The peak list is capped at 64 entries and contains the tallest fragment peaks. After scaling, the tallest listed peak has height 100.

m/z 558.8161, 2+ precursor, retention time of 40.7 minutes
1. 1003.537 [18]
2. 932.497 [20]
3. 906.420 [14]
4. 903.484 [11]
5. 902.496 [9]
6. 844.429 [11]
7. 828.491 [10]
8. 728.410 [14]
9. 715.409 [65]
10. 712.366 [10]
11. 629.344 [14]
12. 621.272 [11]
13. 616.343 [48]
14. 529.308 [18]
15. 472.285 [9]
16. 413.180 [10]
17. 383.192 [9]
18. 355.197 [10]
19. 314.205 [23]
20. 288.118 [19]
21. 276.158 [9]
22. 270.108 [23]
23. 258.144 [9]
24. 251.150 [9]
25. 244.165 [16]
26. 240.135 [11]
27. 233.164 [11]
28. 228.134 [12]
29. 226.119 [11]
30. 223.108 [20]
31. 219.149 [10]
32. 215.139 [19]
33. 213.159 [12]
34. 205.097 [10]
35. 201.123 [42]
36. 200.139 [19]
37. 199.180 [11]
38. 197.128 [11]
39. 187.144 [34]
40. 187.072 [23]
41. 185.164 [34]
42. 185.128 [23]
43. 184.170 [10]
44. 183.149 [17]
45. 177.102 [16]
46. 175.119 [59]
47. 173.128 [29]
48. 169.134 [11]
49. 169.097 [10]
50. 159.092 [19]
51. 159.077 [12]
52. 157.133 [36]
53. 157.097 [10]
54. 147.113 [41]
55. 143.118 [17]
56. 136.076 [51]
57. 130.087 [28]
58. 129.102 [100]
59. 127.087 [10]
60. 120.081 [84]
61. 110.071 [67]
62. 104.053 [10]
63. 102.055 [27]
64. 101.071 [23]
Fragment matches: 147.113: y1 +K, 629.344: y5, 728.410: y6 +V, 932.497: y8 +GF, 1003.537: y9 +A, 185.128: b2 +IA, 129.102: y1-H2O, 130.087: y1-NH3, 157.133: a2, 104.053: immonium M, 110.071: immonium H, 120.081: immonium F
Hits:
* IAGFVTHLMK (high)
PTMs: none
Molecular formula: C52H85N13O12S
Error: +1.4 ppm
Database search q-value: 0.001
Stretches of unproven order: G3-F4, T6-M9

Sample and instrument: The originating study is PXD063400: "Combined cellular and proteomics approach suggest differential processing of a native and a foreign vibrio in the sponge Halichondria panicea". Conditions of this sample: organism: Halichondria panicea; material: dissociated sponge cells. Enzyme used for proteolysis: trypsin. Acquisition details: instrument Q Exactive Plus, fragmentation HCD.